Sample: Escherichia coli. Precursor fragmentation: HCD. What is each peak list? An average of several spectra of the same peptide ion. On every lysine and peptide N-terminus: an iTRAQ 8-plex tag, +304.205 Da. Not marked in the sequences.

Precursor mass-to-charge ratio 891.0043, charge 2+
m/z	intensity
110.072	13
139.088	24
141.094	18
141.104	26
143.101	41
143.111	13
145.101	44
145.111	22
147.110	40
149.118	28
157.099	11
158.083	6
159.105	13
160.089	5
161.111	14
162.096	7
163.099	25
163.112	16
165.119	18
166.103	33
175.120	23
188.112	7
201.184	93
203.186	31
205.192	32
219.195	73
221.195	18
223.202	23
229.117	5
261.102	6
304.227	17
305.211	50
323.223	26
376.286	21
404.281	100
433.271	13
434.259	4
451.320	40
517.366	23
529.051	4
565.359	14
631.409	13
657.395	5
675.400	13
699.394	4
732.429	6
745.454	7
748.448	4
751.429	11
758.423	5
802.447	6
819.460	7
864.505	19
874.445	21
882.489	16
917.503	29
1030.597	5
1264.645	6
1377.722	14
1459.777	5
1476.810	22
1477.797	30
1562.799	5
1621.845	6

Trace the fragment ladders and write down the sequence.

Precursor (2+) at m/z 891.0043: neutral mass 1779.994 Da.

The y-ion series, read from the C-terminus, with a start of 19.018 (water plus a proton):
y1 451.320: +432.302 = K(+304.21)
y2 565.359: +114.039 = N
y? 751.429: +186.070 = a gap that fits W, or A + D, or E + G (order open)
y? 864.505: +113.076 = L/I
y? 1264.645: +400.140 = an unread stretch
y? 1377.722: +113.077 = L/I
Last y ion to whole peptide (MH+): 403.28 = V with the terminal +304.21

b series (read from the N-terminus; start 1.007, a proton):
b1 404.281: +403.274 = V with the terminal +304.21
b2 517.366: +113.085 = L/I
b3 631.409: +114.043 = N
b4 745.454: +114.045 = N
b6 917.503: +172.049 = a gap that fits D + G (order open)
b7 1030.597: +113.094 = L/I

These singly charged ions give only part of the sequence: VLNN(172.049 Da)L(186.070 Da)NK. Mass does not tell L from I, so L stands for either.

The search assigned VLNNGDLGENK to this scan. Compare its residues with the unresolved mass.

GD accounts for the 172.049 gap (calc. 172.048).
GE accounts for the 186.070 gap (calc. 186.064).
Whole peptide: calculated 1779.994 Da, measured 1779.994.

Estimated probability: 99%
Peak annotations:
305.211: tag ion
376.286: a1
404.281: b1
451.320: y1
517.366: b2
565.359: y2
631.409: b3
745.454: b4
751.429: y4
864.505: y5
882.489: precursor-NH3^2
917.503: b6
1030.597: b7
1264.645: y9
1377.722: y10